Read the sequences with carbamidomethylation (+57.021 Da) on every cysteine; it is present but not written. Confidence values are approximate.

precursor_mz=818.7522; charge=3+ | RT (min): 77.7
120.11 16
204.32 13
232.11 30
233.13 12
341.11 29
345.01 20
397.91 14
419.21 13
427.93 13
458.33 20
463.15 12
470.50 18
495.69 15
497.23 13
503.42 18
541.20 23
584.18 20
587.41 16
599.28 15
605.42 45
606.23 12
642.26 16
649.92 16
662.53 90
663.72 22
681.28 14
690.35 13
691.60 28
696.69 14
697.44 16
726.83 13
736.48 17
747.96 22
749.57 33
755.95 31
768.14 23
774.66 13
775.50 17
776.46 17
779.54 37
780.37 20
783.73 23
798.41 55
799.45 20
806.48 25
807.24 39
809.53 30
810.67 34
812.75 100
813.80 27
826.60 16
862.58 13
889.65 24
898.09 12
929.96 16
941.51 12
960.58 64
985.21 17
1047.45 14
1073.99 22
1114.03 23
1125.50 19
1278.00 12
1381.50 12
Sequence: RGPDAEATPENADGIANIGFIIGR
Confidence: high
Modified residues: none
Formula: C105H168N32O36
Calculated monoisotopic mass: 2453.2299 Da
Share of listed intensity explained: 45%
Bonds covered: 12 of 23
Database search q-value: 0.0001
Peak identities: 120.11 = F immonium, 232.11 = y2, 345.01 = y3, 458.33 = y4, 497.23 = b5, 587.41 = y5-18, 605.42 = y5, 606.23 = y5 iso1, 662.53 = y6, 663.72 = y6 iso1, 691.60 = b14^2, 697.44 = b7, 747.96 = b15^2, 775.50 = y7, 783.73 = b16^2, 798.41 = b8, 799.45 = b8 iso1, 812.75 = prec-18^3, 889.65 = y8, 960.58 = y9, 1381.50 = b14

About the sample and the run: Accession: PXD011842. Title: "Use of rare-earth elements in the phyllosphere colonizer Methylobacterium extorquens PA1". The biological source of the sample is Methylorubrum extorquens PA1. Conditions of this sample: strain: PA1; material: bacterial cells; setting: in planta (Arabidopsis thaliana phyllosphere). The peptides result from digestion with trypsin. MS instrument: Orbitrap Fusion | fragmentation: HCD. Fragment masses are of low resolution, good to about 0.5 m/z.